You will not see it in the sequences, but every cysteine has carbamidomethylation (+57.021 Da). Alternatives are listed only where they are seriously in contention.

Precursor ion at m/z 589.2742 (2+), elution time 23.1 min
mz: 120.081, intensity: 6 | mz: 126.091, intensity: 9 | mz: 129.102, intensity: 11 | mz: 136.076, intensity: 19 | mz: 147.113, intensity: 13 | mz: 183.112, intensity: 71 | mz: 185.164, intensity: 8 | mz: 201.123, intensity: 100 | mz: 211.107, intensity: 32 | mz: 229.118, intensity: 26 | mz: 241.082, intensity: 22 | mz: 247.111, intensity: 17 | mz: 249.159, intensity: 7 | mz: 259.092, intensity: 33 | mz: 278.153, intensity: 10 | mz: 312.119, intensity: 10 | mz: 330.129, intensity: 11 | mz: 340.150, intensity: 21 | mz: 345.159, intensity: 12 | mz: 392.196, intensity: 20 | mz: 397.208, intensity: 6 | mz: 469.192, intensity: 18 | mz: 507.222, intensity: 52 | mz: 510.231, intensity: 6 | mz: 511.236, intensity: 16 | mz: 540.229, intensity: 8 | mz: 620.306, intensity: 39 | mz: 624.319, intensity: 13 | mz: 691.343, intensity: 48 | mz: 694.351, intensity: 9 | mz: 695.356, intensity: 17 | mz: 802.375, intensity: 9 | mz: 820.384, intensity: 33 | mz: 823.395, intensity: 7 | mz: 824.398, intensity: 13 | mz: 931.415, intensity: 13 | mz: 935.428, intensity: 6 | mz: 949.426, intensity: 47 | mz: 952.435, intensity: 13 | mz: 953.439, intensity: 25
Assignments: 129.10: y(1)-H2O | 147.11: y(1) | 201.12: a(2) | 211.11: b(2)-H2O | 229.12: b(2) | 241.08: EE-H2O internal | 259.09: EE internal | 278.15: y(2) | 312.12: EEA-H2O internal | 330.13: EEA internal | 340.15: b(3)-H2O | 392.20: y(3) | 469.19: b(4)-H2O | 507.22: y(4) | 540.23: b(5)-H2O | 620.31: y(5) | 691.34: y(6) | 802.38: y(7)-H2O | 820.38: y(7) | 931.42: y(8)-H2O | 949.43: y(8)
Suggested sequence: EVEEAIDNMK
Chance of being right: 0.99
Lower-ranked matches: nothing close
Chemical formula: C48H80N12O20S; Calculated mass: 1176.5333 Da; Precursor error: +0.5 ppm; Intensity explained: 67%; Bonds covered: 8 of 9; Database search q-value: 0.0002; Observed mass: 1176.534 Da; Order not fixed by the main ion series: E1-V2

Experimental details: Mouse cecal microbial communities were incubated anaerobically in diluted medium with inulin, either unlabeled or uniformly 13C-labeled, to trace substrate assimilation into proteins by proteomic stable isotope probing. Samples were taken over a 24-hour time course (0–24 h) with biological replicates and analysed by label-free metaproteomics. Enzymatic digestion was performed using trypsin. The mass spectrometer used was Orbitrap Fusion, with HCD as the fragmentation method.